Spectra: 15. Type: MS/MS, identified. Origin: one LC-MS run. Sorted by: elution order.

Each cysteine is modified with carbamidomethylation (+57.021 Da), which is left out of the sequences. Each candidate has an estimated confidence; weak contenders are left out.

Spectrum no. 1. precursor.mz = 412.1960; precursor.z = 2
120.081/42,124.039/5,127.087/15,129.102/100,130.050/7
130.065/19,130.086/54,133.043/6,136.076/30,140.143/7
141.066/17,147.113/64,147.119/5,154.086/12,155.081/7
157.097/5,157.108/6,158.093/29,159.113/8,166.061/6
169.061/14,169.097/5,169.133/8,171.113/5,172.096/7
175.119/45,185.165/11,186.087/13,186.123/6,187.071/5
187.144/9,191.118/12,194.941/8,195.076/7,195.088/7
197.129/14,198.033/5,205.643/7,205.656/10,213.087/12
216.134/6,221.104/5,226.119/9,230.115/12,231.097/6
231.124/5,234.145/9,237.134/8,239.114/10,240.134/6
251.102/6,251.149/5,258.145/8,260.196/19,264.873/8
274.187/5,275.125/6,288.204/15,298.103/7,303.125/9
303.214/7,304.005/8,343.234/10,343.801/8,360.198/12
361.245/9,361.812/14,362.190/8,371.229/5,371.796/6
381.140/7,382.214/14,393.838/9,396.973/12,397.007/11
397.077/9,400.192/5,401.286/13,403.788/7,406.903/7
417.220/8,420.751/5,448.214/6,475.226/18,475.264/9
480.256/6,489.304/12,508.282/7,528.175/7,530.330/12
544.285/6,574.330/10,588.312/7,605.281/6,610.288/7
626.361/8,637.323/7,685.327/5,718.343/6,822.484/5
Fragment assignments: 147.113 = y1 +K, 260.196 = y2 +L, 361.245 = y3 +T, 508.282 = y4 +M[+15.9949], 637.323 = y5 +E, 187.071 = b2 +EG, 129.102 = y1-H2O, 130.086 = y1-NH3, 343.234 = y3-H2O, 169.061 = b2-H2O, 298.103 = b3-H2O
Candidates:
* EGEM[+15.9949]TLK, probability 99%
Calculated monoisotopic mass: 822.3793 Da
Error: -2.3 ppm

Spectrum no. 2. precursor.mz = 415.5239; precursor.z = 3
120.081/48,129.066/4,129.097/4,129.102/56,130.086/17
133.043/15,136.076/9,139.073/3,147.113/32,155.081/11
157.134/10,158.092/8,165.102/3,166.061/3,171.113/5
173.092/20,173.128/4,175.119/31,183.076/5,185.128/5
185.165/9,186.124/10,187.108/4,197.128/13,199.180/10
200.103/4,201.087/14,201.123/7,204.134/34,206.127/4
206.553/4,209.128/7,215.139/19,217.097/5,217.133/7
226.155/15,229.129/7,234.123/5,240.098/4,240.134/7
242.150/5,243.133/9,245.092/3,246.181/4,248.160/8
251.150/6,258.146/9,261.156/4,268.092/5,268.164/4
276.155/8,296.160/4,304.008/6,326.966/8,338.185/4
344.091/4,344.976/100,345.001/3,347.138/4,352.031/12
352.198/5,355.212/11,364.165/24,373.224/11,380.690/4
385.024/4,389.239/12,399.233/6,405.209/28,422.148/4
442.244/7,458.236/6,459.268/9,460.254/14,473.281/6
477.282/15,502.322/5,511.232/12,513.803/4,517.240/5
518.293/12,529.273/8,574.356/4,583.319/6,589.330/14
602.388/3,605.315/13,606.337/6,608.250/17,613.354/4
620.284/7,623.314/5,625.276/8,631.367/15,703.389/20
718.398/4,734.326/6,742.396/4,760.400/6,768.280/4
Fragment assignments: 147.113 = y1 +K, 204.134 = y2 +G, 364.165 = y3 +C, 511.232 = y4 +F, 625.276 = y5 +N, 226.155 = b2 +KP, 373.224 = b3 +F, 460.254 = b4 +S, 620.284 = b5 +C, 734.326 = b6 +N, 129.102 = y1-H2O, 130.086 = y1-NH3, 186.124 = y2-H2O, 187.108 = y2-NH3, 347.138 = y3-NH3, 608.250 = y5-NH3, 768.280 = y6-NH3, 209.128 = b2-NH3, 355.212 = b3-H2O, 442.244 = b4-H2O, 422.148 = int CNF, 120.081 = imm. F, 133.043 = imm. C(cam)
Candidates:
* KPFSCNFCGK, probability 99%
Calculated monoisotopic mass: 1243.5478 Da
Error: +1.7 ppm

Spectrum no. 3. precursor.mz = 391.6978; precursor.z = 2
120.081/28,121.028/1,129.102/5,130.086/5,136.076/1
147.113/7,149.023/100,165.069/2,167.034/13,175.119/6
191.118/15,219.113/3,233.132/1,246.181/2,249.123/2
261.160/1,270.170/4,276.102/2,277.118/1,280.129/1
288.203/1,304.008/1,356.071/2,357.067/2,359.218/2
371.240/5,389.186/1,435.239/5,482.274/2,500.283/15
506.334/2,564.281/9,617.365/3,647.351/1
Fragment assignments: 147.113 = y1 +K, 564.281 = y5, 219.113 = b2 +AF, 129.102 = y1-H2O, 130.086 = y1-NH3, 500.283 = y5-CH4SO, 647.351 = y6-CH4SO, 191.118 = a2, 120.081 = imm. F
Candidates:
* AFM[+15.9949]AAQK, probability 85%
Calculated monoisotopic mass: 781.3793 Da
Error: +2.3 ppm

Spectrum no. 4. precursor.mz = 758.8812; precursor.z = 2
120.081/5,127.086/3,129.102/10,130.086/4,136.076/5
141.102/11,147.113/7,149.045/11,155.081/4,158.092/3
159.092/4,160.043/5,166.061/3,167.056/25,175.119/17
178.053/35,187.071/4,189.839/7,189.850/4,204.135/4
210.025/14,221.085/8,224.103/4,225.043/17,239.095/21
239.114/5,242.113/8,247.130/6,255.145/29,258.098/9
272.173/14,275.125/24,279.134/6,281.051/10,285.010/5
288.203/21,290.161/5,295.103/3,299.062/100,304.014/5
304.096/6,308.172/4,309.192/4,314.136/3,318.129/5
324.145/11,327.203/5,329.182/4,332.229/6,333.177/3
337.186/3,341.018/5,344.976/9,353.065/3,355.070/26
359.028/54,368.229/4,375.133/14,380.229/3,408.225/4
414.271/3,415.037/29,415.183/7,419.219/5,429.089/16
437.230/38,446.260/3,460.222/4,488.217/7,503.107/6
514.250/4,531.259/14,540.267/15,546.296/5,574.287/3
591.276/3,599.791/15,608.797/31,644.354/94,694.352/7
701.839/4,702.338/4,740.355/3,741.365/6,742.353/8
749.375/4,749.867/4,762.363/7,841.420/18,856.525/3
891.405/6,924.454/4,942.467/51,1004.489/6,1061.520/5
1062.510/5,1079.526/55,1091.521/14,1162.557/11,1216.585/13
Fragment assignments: 147.113 = y1 +K, 204.135 = y2 +G, 332.229 = y3 +K, 762.363 = y7, 891.405 = y8 +E, 1004.489 = y9 +L, 1091.521 = y10 +S, 1162.557 = y11 +A, 155.081 = b2 +GP, 242.113 = b3 +S, 129.102 = y1-H2O, 130.086 = y1-NH3, 224.103 = b3-H2O, 337.186 = b4-H2O, 408.225 = b5-H2O, 127.086 = a2, 749.867 = parent-H2O 2+
Candidates:
* GPSLASLEGEEDKGK, probability 90%
Calculated monoisotopic mass: 1515.7417 Da
Error: +4.1 ppm

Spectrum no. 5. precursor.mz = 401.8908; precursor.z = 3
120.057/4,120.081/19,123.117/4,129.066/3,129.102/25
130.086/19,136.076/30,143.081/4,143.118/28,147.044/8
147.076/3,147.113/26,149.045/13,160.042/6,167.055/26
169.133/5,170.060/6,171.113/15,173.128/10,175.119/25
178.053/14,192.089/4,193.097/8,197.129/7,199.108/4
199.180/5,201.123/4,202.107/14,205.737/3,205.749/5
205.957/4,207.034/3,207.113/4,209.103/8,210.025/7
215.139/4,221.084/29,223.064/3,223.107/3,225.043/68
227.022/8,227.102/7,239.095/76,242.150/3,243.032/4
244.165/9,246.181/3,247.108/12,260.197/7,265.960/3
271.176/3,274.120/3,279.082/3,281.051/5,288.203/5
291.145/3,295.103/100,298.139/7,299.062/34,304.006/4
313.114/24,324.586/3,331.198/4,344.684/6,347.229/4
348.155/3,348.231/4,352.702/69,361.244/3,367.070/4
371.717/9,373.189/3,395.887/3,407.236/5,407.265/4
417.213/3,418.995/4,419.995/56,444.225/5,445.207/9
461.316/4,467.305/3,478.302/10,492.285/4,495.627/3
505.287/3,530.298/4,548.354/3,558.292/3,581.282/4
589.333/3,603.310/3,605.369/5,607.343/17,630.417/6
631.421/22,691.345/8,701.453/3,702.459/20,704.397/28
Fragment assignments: 147.113 = y1 +K, 260.197 = y2 +L, 361.244 = y3 +T, 492.285 = y4 +M, 605.369 = y5 +I, 371.717 = y6 2+ +H, 407.236 = y7 2+ +A, 129.102 = y1-H2O, 130.086 = y1-NH3, 274.120 = b2-H2O, 373.189 = b3-H2O, 444.225 = b4-H2O, 445.207 = b4-NH3, 581.282 = b5-H2O, 291.145 = b5-H2O 2+, 395.887 = parent-H2O 3+, 136.076 = imm. Y
Candidates:
* QYVAHIMTLK, probability 90%
Calculated monoisotopic mass: 1202.6482 Da
Error: +2.0 ppm
Apparently also in the isolation window: VPEAFLK (2+, m/z 402.24): 197.129 = b2, 407.265 = y3, 478.302 = y4, 607.343 = y5, 704.397 = y6

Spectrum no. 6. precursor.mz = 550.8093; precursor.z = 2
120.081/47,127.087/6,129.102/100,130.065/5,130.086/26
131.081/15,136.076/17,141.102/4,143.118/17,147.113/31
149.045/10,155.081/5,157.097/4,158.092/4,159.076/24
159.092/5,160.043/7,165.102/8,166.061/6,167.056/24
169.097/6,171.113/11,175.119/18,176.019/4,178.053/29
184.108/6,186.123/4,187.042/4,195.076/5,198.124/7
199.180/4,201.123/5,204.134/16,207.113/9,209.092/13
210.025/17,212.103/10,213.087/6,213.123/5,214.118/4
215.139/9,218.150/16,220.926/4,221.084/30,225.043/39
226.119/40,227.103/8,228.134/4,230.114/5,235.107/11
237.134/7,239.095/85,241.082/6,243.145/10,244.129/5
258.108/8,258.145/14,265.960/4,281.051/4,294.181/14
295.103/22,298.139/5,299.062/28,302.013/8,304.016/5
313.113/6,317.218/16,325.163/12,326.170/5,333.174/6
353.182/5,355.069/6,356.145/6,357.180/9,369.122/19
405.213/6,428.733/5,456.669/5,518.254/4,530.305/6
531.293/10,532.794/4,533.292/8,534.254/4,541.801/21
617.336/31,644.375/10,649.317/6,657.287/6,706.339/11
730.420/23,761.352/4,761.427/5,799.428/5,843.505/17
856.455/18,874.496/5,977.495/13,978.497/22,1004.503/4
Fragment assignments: 175.119 = y1 +R, 530.305 = y5, 617.336 = y6 +S, 730.420 = y7 +L, 843.505 = y8 +I, 258.108 = b2 +QE, 158.092 = y1-NH3, 241.082 = b2-NH3, 353.182 = b3-H2O, 230.114 = a2, 541.801 = parent-H2O 2+
Candidates:
* QEILSNAGLR, probability 90%
Calculated monoisotopic mass: 1099.5986 Da
Error: +5.0 ppm
Apparently also in the isolation window: TGVAVNKPAEFTVDAK (3+, m/z 549.63): 147.113 = y1, 159.076 = b2, 218.150 = y2, 258.145 = b3, 333.174 = y3, 533.292 = y5, 977.495 = y9

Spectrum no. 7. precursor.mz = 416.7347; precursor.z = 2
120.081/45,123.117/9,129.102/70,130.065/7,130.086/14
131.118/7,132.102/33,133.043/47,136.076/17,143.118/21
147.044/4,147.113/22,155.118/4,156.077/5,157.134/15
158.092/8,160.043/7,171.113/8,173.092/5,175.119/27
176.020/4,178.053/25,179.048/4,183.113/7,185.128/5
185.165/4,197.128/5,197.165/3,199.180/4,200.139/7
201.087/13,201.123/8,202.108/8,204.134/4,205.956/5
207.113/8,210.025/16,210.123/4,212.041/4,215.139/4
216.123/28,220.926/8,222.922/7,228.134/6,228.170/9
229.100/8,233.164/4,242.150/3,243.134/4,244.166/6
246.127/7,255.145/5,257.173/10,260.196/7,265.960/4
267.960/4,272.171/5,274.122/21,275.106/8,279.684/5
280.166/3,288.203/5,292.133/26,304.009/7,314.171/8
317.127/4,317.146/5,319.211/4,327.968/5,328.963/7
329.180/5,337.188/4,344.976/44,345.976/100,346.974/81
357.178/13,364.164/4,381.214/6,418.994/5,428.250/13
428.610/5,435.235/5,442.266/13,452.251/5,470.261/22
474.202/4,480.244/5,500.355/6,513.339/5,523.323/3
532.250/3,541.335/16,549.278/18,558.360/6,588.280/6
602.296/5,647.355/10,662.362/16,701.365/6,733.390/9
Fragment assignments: 132.102 = y1 +L, 292.133 = y2 +C, 733.390 = y6, 228.170 = b2 +VK, 428.250 = b4 +AE, 541.335 = b5 +L, 701.365 = b6 +C, 274.122 = y2-H2O, 523.323 = b5-H2O, 513.339 = a5, 133.043 = imm. C(cam)
Candidates:
* VKAELCL, probability 90%
Calculated monoisotopic mass: 831.4524 Da
Error: +2.9 ppm

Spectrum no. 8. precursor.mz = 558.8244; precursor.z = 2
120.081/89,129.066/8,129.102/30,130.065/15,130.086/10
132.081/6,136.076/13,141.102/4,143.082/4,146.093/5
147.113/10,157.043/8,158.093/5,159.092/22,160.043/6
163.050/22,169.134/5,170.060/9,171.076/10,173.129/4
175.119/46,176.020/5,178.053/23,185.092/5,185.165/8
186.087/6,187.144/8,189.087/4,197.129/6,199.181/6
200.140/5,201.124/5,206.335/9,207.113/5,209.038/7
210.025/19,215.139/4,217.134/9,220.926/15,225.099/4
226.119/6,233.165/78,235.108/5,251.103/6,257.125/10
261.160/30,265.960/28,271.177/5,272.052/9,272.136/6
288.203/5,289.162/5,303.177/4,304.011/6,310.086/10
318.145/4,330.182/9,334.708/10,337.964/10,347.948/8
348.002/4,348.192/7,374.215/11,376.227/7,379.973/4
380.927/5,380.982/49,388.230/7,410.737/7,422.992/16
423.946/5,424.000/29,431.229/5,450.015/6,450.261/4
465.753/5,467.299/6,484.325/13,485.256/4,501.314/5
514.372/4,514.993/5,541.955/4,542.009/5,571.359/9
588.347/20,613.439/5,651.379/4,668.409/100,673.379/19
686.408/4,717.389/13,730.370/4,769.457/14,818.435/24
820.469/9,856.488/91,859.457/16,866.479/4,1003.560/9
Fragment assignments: 175.119 = y1 +R, 288.203 = y2 +I, 484.325 = y4 +PV, 571.359 = y5 +S, 668.409 = y6 +P, 334.708 = y6 2+, 769.457 = y7 +T, 856.488 = y8 +S, 1003.560 = y9 +F, 261.160 = b2 +LF, 348.192 = b3 +S, 730.370 = b7, 158.093 = y1-NH3, 271.177 = y2-NH3, 467.299 = y4-NH3, 651.379 = y6-NH3, 376.227 = y7-H2O 2+, 330.182 = b3-H2O, 431.229 = b4-H2O, 233.165 = a2, 169.134 = int PV-CO, 171.076 = int ST-H2O, 185.092 = int PS, 189.087 = int ST, 197.129 = int PV, 207.113 = int FS-CO, 235.108 = int FS, 120.081 = imm. F
Candidates:
* LFSTPSPVIR, probability 99%
Calculated monoisotopic mass: 1115.6339 Da
Error: +0.3 ppm

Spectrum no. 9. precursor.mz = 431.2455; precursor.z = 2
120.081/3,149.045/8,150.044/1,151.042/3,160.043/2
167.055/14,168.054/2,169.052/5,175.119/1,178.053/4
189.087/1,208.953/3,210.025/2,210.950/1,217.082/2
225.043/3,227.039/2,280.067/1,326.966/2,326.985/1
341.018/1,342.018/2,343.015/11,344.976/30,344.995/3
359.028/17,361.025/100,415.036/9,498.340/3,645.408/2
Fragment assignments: 175.119 = y1 +R, 498.340 = y4 +PLL, 645.408 = y5 +F, 217.082 = b2 +SE, 189.087 = a2, 120.081 = imm. F
Candidates:
* SEFPLLR, probability 90%
Calculated monoisotopic mass: 860.4756 Da
Error: +1.0 ppm

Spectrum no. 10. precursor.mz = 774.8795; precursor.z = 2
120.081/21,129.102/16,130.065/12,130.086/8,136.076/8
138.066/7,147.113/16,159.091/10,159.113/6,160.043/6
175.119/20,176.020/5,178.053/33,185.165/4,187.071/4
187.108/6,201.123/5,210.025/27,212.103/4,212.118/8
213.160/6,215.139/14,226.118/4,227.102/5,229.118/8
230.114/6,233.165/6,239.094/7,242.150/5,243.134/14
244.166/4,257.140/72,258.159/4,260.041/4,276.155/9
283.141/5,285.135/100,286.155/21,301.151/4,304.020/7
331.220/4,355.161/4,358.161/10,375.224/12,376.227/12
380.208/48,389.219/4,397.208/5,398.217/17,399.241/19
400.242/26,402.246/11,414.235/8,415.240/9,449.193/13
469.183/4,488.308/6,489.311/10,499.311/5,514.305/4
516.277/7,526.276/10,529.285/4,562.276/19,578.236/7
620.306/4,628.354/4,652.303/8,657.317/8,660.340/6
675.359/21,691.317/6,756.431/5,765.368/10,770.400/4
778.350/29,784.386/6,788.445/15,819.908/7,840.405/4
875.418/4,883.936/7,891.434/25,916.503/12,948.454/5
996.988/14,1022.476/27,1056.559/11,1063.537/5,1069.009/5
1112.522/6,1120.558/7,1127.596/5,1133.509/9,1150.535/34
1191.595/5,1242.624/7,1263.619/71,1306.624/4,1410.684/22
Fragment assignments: 175.119 = y1 +R, 402.246 = y4 +GGL, 562.276 = y5 +C, 675.359 = y6 +L, 788.445 = y7 +L, 916.503 = y8 +Q, 1063.537 = y9 +M[+15.9949], 1120.558 = y10 +G, 1191.595 = y11 +A, 1306.624 = y12 +D, 243.134 = b2 +IE, 358.161 = b3 +D, 1056.559 = y10-CH4SO, 1127.596 = y11-CH4SO, 1242.624 = y12-CH4SO, 215.139 = a2
Candidates:
* IEDAGM[+15.9949]QLLCGGLR, probability 90%
Calculated monoisotopic mass: 1547.7436 Da
Error: +0.5 ppm
Apparently also in the isolation window: HFLQMLSLENCR (2+, m/z 774.38): 285.135 = b2, 398.217 = b3, 449.193 = y3, 526.276 = b4, 578.236 = y4, 657.317 = b5, 691.317 = y5, 770.400 = b6, 778.350 = y6, 891.434 = y7, 1022.476 = y8, 1150.535 = y9, 1263.619 = y10, 1410.684 = y11

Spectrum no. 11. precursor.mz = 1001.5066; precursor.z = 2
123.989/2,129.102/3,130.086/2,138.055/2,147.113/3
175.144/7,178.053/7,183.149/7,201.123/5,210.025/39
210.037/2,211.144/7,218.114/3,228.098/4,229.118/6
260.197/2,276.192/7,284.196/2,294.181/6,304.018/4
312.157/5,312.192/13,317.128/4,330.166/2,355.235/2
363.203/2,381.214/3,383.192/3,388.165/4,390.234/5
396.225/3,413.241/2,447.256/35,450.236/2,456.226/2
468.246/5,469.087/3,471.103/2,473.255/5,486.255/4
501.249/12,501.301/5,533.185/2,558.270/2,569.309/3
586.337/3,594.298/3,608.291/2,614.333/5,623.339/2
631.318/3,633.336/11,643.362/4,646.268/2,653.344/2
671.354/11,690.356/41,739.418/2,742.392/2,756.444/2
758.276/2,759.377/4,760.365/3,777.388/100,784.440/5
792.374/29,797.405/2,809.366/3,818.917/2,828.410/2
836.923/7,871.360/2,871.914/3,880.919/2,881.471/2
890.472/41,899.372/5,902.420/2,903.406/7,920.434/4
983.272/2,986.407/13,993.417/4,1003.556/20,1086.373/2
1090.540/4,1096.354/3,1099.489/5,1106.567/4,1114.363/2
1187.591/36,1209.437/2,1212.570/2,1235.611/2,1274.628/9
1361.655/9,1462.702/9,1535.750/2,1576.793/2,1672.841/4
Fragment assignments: 147.113 = y1 +K, 260.197 = y2 +I, 608.291 = y5 +CGM, 792.374 = y7 +PS, 920.434 = y8 +Q, 1090.540 = y10 +GI, 1187.591 = y11 +P, 594.298 = y11 2+, 1274.628 = y12 +S, 1361.655 = y13 +S, 1462.702 = y14 +T, 1672.841 = y16 +PL, 836.923 = y16 2+, 229.118 = b2 +EV, 330.166 = b3 +T, 129.102 = y1-H2O, 130.086 = y1-NH3, 902.420 = y8-H2O, 903.406 = y8-NH3, 828.410 = y16-NH3 2+, 312.157 = b3-H2O, 623.339 = b6-H2O, 797.405 = b8-H2O, 201.123 = a2, 294.181 = int TPL-H2O, 312.192 = int TPL, 396.225 = int PGIQ, 413.241 = int TPLT, 486.255 = int PLTSS, 533.185 = int PSCGM, 646.268 = int PSCGMI
Candidates:
* EVTPLTSSPGIQPSCGMIK, probability 99%
Calculated monoisotopic mass: 2000.9911 Da
Error: +3.8 ppm

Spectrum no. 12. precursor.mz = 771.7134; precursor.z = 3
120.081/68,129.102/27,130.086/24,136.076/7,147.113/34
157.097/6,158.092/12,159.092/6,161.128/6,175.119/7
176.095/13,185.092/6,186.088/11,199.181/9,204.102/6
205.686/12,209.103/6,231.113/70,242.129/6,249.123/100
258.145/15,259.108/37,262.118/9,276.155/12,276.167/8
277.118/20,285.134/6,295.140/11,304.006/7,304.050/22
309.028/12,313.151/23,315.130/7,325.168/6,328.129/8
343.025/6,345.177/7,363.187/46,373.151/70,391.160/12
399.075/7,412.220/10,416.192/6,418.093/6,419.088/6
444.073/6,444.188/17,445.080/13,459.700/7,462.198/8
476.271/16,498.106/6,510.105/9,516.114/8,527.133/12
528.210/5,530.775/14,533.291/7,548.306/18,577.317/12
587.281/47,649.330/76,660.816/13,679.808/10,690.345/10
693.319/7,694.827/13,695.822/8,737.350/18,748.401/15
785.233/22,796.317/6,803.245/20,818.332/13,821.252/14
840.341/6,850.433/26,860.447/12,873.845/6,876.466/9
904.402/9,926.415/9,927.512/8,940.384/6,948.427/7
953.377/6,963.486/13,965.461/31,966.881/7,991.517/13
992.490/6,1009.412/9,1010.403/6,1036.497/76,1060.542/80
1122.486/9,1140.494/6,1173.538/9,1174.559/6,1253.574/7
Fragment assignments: 175.119 = y1 +R, 276.167 = y2 +T, 649.330 = y5 +PFE, 325.168 = y5 2+, 748.401 = y6 +V, 876.466 = y7 +Q, 963.486 = y8 +S, 1060.542 = y9 +P, 530.775 = y9 2+, 157.097 = b2 +VG, 693.319 = b7, 940.384 = b9 +SC, 1140.494 = b11 +SL, 1253.574 = b12 +L, 158.092 = y1-NH3, 1009.412 = b10-H2O, 1122.486 = b11-H2O, 129.102 = a2, 295.140 = int PSQ-H2O, 313.151 = int PSQ, 412.220 = int PSQV, 120.081 = imm. F, 136.076 = imm. Y
Candidates:
* VGYGTSQSCSLLPSQVPFETR, probability 99%
Calculated monoisotopic mass: 2312.1107 Da
Error: +3.3 ppm

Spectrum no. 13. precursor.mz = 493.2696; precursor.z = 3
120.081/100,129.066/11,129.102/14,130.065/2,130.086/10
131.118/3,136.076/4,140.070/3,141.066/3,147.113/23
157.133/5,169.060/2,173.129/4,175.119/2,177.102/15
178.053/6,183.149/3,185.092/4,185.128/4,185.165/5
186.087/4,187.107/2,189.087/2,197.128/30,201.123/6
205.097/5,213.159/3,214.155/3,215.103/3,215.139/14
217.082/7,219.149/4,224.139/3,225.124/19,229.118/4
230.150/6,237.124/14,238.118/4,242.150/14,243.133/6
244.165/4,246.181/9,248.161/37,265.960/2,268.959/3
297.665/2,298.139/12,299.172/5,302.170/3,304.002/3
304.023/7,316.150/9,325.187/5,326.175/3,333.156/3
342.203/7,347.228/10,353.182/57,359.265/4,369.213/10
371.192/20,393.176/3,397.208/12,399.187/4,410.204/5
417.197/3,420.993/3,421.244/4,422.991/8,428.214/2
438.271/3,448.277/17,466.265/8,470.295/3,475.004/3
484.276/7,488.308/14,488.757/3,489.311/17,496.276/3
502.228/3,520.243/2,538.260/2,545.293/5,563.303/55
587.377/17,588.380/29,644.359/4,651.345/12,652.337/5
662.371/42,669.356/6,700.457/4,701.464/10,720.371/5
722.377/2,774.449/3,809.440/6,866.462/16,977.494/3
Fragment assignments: 147.113 = y1 +K, 248.161 = y2 +T, 347.228 = y3 +V, 448.277 = y4 +T, 563.303 = y5 +D, 662.371 = y6 +V, 809.440 = y7 +F, 866.462 = y8 +G, 243.133 = b2 +EL, 371.192 = b3 +Q, 484.276 = b4 +L, 669.356 = b6 +QG, 129.102 = y1-H2O, 130.086 = y1-NH3, 230.150 = y2-H2O, 545.293 = y5-H2O, 644.359 = y6-H2O, 977.494 = y9-NH3, 488.757 = y9-H2O 2+, 225.124 = b2-H2O, 353.182 = b3-H2O, 466.265 = b4-H2O, 651.345 = b6-H2O, 215.139 = a2, 173.129 = int TV-CO, 177.102 = int GF-CO, 186.087 = int QG, 187.107 = int VD-CO, 189.087 = int DT-CO, 201.123 = int TV, 205.097 = int GF, 214.155 = int LQ-CO, 215.103 = int VD, 217.082 = int DT, 242.150 = int LQ, 298.139 = int VDT-H2O, 299.172 = int LQG, 302.170 = int TVT, 316.150 = int VDT, 333.156 = int QGF, 417.197 = int DTVT, 120.081 = imm. F
Candidates:
* ELQLQGFVDTVTK, probability 99%
Calculated monoisotopic mass: 1476.7824 Da
Error: +3.1 ppm

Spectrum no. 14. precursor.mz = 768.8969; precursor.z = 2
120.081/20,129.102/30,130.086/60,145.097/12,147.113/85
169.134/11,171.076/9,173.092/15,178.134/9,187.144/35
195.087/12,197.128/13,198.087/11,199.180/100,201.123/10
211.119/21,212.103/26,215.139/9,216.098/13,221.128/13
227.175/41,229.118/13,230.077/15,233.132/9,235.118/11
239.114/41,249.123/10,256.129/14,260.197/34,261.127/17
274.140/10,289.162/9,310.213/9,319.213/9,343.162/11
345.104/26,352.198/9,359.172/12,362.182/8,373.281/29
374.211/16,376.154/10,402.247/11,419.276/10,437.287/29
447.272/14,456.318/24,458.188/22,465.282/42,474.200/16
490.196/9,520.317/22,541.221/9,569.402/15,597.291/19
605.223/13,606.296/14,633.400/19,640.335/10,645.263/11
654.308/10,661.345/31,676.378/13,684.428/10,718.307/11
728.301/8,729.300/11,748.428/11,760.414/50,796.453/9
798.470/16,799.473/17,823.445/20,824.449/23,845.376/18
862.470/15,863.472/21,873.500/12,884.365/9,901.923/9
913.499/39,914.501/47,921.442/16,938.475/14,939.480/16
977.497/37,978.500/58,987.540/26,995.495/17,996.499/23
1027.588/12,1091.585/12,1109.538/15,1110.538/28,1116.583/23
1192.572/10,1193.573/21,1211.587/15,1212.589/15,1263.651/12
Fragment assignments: 289.162 = y2 +NR, 402.247 = y3 +L, 661.345 = y5 +CV, 760.414 = y6 +V, 873.500 = y7 +I, 987.540 = y8 +N, 1116.583 = y9 +E, 1263.651 = y10 +F, 173.092 = b2 +TA, 274.140 = b3 +T, 256.129 = b3-H2O, 145.097 = a2, 120.081 = imm. F
Candidates:
* TATFENIVCVLNR, probability 90%
Calculated monoisotopic mass: 1535.7766 Da
Error: +1.7 ppm

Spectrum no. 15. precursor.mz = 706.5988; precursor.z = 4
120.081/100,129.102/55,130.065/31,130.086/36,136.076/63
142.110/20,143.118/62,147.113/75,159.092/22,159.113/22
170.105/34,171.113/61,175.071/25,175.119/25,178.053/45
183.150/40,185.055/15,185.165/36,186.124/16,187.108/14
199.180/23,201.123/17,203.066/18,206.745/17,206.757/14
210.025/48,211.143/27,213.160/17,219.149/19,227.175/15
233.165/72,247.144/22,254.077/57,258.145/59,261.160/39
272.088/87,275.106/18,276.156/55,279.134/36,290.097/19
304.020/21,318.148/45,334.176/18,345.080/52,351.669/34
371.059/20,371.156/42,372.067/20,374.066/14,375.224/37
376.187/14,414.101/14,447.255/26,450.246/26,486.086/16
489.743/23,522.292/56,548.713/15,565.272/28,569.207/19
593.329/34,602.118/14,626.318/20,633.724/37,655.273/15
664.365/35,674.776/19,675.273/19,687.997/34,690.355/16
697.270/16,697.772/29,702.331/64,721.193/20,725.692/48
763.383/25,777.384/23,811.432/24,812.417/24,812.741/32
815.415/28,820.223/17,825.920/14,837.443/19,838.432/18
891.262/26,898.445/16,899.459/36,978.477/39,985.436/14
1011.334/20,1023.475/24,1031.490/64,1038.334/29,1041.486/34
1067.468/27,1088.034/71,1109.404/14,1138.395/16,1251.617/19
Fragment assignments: 175.119 = y1 +R, 450.246 = y3 +FQ, 565.272 = y4 +D, 702.331 = y5 +H, 351.669 = y5 2+, 815.415 = y6 +L, 978.477 = y7 +Y, 489.743 = y7 2+, 1031.490 = y18 2+, 687.997 = y18 3+, 1088.034 = y19 2+ +L, 725.692 = y19 3+, 763.383 = y20 3+ +I, 203.066 = b2 +DS, 290.097 = b3 +S, 185.055 = b2-H2O, 272.088 = b3-H2O, 371.156 = b4-H2O, 175.071 = a2, 258.145 = int SAV, 334.176 = int SVF, 120.081 = imm. F, 136.076 = imm. Y
Candidates:
* DSSVFILGNTDRPDASAVYLHDFQR, probability 99%
Calculated monoisotopic mass: 2822.3624 Da
Error: +1.3 ppm

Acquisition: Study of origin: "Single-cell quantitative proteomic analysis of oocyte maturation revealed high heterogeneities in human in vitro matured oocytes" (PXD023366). The origin of the sample is Homo sapiens. Conditions of this sample: material: oocyte (single cell); time: germinal vesicle stage; treatment: none (immature). Peptides were produced with trypsin as the protease. Acquired on Q Exactive HF with HCD.